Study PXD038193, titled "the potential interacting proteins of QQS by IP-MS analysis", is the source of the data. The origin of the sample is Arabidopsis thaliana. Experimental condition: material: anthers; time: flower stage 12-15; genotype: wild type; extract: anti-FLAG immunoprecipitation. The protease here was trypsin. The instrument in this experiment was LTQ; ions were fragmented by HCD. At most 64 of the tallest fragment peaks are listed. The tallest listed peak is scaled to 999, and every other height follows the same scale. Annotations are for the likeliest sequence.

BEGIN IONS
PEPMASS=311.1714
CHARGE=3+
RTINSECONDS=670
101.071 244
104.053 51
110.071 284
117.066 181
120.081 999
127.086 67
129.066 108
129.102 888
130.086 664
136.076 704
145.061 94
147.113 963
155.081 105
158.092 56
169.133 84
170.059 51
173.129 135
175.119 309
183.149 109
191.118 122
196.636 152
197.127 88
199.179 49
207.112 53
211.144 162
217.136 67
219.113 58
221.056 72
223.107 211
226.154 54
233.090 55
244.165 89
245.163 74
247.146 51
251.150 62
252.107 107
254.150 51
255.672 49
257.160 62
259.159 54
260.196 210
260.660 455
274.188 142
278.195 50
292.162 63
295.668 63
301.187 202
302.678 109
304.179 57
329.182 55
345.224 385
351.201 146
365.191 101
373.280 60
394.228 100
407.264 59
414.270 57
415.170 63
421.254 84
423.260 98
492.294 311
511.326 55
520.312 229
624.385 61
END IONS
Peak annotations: 147.113 (y1+) | 260.196 (y2+) | 373.280 (y3+) | 255.672 (y4++) | 624.385 (y5+) | 394.228 (y6++) | 292.162 (y7+++) | 145.061 (b2+) | 129.102 (y1-H2O+) | 130.086 (y1-NH3+) | 304.179 (y5-NH3++) | 117.066 (a2+) | 365.191 (int. NHL) | 415.170 (int. YNH) | 110.071 (Imm-H) | 136.076 (Imm-Y)
First choice: GSYNHLIK (prob. 0.99)
Modifications: none; Elemental formula: C42H66N12O12; Share of listed intensity explained: 41%; Backbone bonds with an ion: 7 of 7; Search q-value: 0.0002; Measured neutral mass: 930.492 Da; Residues whose order the peaks leave open: none